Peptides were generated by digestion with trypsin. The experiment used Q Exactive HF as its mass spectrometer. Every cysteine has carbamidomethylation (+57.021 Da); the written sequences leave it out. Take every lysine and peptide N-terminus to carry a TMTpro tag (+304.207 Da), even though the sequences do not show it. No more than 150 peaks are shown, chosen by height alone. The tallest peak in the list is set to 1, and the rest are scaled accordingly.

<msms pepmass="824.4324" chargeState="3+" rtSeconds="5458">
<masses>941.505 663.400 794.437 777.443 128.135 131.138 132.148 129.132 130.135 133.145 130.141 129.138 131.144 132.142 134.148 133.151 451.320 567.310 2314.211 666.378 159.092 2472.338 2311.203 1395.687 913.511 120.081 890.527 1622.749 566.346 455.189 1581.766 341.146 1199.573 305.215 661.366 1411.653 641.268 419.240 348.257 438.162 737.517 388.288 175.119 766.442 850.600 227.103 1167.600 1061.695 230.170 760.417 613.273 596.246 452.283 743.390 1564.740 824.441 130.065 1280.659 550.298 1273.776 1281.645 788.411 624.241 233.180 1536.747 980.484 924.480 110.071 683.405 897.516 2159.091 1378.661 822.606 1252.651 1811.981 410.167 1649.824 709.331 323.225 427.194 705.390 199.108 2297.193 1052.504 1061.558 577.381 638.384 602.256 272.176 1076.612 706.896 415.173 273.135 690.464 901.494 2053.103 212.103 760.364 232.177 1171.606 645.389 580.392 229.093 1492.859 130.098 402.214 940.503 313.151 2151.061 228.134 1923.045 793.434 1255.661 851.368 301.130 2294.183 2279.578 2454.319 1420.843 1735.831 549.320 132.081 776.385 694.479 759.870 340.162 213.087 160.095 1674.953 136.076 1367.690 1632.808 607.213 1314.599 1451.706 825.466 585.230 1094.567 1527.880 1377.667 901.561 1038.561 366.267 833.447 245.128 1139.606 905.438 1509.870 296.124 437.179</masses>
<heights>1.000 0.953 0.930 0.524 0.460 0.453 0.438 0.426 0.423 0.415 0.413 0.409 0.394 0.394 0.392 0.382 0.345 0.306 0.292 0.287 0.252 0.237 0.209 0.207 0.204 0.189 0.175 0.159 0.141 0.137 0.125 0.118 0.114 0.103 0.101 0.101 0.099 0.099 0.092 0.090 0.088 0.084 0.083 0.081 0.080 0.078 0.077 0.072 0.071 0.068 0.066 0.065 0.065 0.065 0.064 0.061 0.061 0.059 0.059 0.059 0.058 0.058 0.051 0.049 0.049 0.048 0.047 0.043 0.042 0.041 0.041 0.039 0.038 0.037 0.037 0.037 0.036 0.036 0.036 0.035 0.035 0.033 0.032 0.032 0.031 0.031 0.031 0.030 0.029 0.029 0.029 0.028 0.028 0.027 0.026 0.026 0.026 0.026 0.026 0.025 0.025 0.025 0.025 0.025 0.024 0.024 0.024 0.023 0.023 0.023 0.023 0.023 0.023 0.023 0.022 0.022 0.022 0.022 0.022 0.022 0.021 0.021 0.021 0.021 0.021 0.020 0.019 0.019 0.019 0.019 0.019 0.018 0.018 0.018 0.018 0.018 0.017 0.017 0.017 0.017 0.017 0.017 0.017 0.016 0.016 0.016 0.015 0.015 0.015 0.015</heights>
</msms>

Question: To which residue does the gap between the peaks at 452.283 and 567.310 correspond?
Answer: Difference 115.027, in line with aspartate (D) (residue mass 115.027).

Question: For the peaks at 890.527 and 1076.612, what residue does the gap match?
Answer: The separation is 186.085, consistent with tryptophan (W) at residue mass 186.079.

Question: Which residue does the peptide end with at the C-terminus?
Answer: That is lysine (K).

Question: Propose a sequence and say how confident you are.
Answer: FDVQFPENNWINPDK
Probability: 99%

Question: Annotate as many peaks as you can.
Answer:
ion	m/z
b5	941.51
y3	663.40
b4	794.44
y4	777.44
reporter ion	128.14
reporter ion	131.14
reporter ion	132.15
reporter ion	129.13
reporter ion	130.14
reporter ion	133.15
reporter ion	130.14
reporter ion	129.14
reporter ion	131.14
reporter ion	132.14
reporter ion	134.15
reporter ion	133.15
y1	451.32
b2	567.31
b3	666.38
imm W	159.09
b9	1395.69
a5	913.51
imm F	120.08
y5	890.53
y2	566.35
internal-PENN	455.19
b10	1581.77
internal-PEN	341.15
tag ion	305.22
internal-PENNW	641.27
a4	766.44
internal-PE	227.10
b7	1167.60
y4-NH3	760.42
b1	452.28
b10-NH3	1564.74
b8	1281.65
b5-NH3	924.48
b9-NH3	1378.66
internal-PE-CO	199.11
a3	638.38
y6	1076.61
internal-NNW	415.17
internal-NW-CO	273.14
internal-NP	212.10
y3-H2O	645.39
internal-NN	229.09
internal-VQ	228.13
internal-NW	301.13
y2-NH3	549.32
internal-PD	213.09
imm W iso1	160.10
a9	1367.69
b9-H2O	1377.67
b6	1038.56
internal-FP	245.13
a7	1139.61

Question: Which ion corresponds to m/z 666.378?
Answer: Ion: b3. m/z: 666.378. Corresponds to the first 3 residues (FDV), charge 1+.

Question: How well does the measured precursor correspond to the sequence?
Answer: Calculation gives m/z 824.4332, hence an error of -1.0 ppm.